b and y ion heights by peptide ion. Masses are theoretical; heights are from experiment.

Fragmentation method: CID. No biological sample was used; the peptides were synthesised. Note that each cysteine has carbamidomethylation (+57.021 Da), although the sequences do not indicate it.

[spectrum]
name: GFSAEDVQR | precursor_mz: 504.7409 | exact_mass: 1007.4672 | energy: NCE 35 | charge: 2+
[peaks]
175.12: 11 (y1+),
205.10: 22 (b2+),
292.13: 18 (b3+),
303.18: 18 (y2+),
363.17: 9 (b4+),
402.25: 45 (y3+),
476.23: 3 (y8++),
492.21: 15 (b5+),
517.27: 35 (y4+),
607.24: 8 (b6+),
646.32: 60 (y5+),
706.30: 14 (b7+),
717.35: 38 (y6+),
804.38: 100 (y7+),
834.36: 16 (b8+)

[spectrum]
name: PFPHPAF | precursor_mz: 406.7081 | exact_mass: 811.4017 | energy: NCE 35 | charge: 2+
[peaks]
166.09: 18 (y1+),
236.12: 2 (y4++),
237.12: 2 (y2+),
245.13: 40 (b2+),
288.65: 8 (b5++),
324.17: 90 (b6++),
334.18: 64 (y3+),
342.18: 2 (b3+),
358.18: 3 (y6++),
471.24: 2 (y4+),
479.24: 52 (b4+),
568.29: 100 (y5+),
576.29: 2 (b5+),
647.33: 16 (b6+),
715.36: 4 (y6+)

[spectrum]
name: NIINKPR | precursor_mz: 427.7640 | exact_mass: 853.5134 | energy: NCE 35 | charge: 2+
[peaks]
175.12: 2 (y1+),
228.13: 29 (b2+),
257.66: 3 (y4++),
272.17: 13 (y2+),
314.20: 36 (y5++),
340.71: 2 (b6++),
341.22: 14 (b3+),
370.74: 36 (y6++),
400.27: 10 (y3+),
455.26: 3 (b4+),
514.31: 48 (y4+),
583.36: 1 (b5+),
627.39: 100 (y5+),
680.41: 2 (b6+),
740.48: 3 (y6+)

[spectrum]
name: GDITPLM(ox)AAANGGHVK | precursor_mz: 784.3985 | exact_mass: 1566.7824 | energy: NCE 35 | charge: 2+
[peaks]
286.14: 2 (b3+),
383.24: 2 (y3+),
387.19: 11 (b4+),
440.26: 2 (y4+),
484.24: 1 (b5+),
486.24: 3 (y10++),
497.28: 5 (y5+),
542.78: 2 (y11++),
591.31: 100 (y12++),
597.32: 2 (b6+),
611.33: 10 (y6+),
641.83: 35 (y13++),
682.36: 16 (y7+),
698.37: 18 (y14++),
711.35: 2 (b15++),
744.36: 8 (b7+),
753.40: 32 (y8+),
755.89: 2 (y15++),
815.40: 3 (b8+),
824.44: 19 (y9+),
886.43: 3 (b9+),
957.47: 3 (b10+),
971.47: 13 (y10+),
1071.51: 3 (b11+),
1084.56: 3 (y11+),
1128.54: 1 (b12+),
1181.61: 49 (y12+),
1282.66: 2 (y13+),
1322.62: 2 (b14+),
1421.68: 3 (b15+)

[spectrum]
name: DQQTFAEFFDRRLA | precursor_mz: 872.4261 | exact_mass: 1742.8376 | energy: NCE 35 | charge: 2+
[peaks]
359.24: 5 (y3+),
372.15: 2 (b3+),
473.20: 3 (b4+),
515.34: 29 (y4+),
636.33: 2 (y10++),
686.85: 2 (y11++),
691.30: 2 (b6+),
750.88: 3 (y12++),
771.36: 15 (b12++),
814.91: 100 (y13++),
820.35: 3 (b7+),
827.90: 7 (b13++),
924.51: 4 (y7+),
967.42: 3 (b8+),
1114.48: 3 (b9+),
1229.51: 3 (b10+)